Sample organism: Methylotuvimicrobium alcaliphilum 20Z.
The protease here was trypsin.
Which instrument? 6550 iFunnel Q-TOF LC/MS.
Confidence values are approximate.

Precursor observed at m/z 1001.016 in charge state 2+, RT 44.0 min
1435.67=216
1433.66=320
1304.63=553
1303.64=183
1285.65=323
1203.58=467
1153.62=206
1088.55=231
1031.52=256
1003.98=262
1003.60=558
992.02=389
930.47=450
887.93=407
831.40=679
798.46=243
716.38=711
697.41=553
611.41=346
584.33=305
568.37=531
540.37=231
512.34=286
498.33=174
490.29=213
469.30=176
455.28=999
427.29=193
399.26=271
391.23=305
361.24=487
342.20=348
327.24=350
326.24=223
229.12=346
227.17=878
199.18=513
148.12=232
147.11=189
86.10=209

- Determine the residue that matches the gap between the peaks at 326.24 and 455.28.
  Taking the difference yields 129.04, in agreement with glutamate (E), residue mass 129.04.

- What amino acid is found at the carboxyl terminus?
  Lysine (K).

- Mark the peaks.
  86.10 = immonium L/I, 147.11 = y(1), 199.18 = a(2), 227.17 = b(2), 229.12 = int. VE, 326.24 = b(3), 361.24 = y(3), 427.29 = a(4), 455.28 = b(4), 490.29 = y(4), 540.37 = a(5), 568.37 = b(5), 697.41 = b(6), 716.38 = y(6), 798.46 = b(7), 831.40 = y(7), 887.93 = y(16)^2, 930.47 = y(8), 992.02 = parent-H2O^2, 1031.52 = y(9), 1088.55 = y(10), 1203.58 = y(11), 1285.65 = b(12), 1304.63 = y(12), 1433.66 = y(13)

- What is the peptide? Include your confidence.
  #1 LIVELETN[Deamidated]GTVDPEETIK (99%)

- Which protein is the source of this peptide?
  DNA-directed RNA polymerase subunit alpha (rpoA, G4STJ4), residues 199 to 216.

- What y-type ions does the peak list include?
  y1, y3, y4, y6, y7, y8, y9, y10, y11, y12, y13 and y16.

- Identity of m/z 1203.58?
  m/z 1203.58 is due to y(11), that is, the last 11 residues (NGTVDPEETIK), charge 1+.